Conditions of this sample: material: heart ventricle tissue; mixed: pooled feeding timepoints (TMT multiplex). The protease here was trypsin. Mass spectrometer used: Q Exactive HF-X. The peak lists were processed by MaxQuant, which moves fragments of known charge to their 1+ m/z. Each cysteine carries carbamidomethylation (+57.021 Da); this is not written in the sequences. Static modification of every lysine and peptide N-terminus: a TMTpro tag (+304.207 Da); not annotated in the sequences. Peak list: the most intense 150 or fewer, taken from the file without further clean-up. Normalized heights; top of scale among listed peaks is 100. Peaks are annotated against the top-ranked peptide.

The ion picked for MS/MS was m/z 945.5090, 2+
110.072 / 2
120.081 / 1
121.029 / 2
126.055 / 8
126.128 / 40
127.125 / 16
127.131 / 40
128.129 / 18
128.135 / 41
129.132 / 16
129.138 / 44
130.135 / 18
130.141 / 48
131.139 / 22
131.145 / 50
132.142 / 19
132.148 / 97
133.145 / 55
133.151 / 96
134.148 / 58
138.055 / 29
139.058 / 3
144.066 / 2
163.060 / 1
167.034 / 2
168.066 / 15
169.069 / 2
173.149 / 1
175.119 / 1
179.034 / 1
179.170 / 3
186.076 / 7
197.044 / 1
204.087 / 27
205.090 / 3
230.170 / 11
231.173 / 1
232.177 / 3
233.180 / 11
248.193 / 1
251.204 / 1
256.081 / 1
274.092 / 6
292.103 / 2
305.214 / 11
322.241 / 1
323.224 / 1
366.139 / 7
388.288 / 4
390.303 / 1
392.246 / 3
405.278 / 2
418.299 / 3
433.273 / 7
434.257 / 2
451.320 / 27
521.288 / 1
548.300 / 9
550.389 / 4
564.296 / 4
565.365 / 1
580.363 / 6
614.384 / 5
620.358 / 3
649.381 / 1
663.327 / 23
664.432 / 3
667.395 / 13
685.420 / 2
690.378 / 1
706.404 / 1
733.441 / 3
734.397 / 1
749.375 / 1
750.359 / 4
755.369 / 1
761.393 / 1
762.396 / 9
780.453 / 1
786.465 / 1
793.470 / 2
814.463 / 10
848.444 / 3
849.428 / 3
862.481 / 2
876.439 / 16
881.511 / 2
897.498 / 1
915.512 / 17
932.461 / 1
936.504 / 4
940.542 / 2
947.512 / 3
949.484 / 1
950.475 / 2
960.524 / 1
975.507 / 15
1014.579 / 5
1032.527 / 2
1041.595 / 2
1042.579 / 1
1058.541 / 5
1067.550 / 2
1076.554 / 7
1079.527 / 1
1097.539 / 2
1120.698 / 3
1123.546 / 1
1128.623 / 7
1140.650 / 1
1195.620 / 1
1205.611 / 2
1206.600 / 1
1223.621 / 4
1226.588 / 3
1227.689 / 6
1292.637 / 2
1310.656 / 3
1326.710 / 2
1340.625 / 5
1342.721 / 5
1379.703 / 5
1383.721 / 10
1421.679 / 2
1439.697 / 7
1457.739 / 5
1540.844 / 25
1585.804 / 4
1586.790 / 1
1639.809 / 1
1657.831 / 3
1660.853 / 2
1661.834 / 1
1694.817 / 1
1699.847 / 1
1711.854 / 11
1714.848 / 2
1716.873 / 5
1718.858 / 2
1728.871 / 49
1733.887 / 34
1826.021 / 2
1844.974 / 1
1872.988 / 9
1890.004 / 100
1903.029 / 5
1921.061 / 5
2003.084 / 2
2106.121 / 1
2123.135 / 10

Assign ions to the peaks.
451.320 -> y1 +K, 580.363 -> y2 +E, 667.395 -> y3 +S, 814.463 -> y4 +F, 915.512 -> y5 +T, 1014.579 -> y6 +V, 1128.623 -> y7 +N, 1227.689 -> y8 +V, 1342.721 -> y9 +D, 1457.739 -> y10 +D, 433.273 -> b1 +Q, 548.300 -> b2 +D, 663.327 -> b3 +D, 762.396 -> b4 +V, 876.439 -> b5 +N, 975.507 -> b6 +V, 1076.554 -> b7 +T, 1223.621 -> b8 +F, 1310.656 -> b9 +S, 1439.697 -> b10 +E, 649.381 -> y3-H2O, 897.498 -> y5-H2O, 1058.541 -> b7-H2O, 1205.611 -> b8-H2O, 1292.637 -> b9-H2O, 1421.679 -> b10-H2O, 405.278 -> a1, 734.397 -> a4, 848.444 -> a5, 947.512 -> a6, 936.504 -> parent-H2O^2, 1890.004 -> parent, 120.081 -> immonium F, 305.214 -> tag ion, 126.128 -> reporter, 127.125 -> reporter, 127.131 -> reporter, 128.129 -> reporter, 128.135 -> reporter, 129.132 -> reporter, 129.138 -> reporter, 130.135 -> reporter, 130.141 -> reporter, 131.139 -> reporter, 131.145 -> reporter, 132.142 -> reporter, 132.148 -> reporter, 133.145 -> reporter, 133.151 -> reporter, 134.148 -> reporter

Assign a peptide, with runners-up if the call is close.
QDDVNVTFSEK
Confidence in the match: secure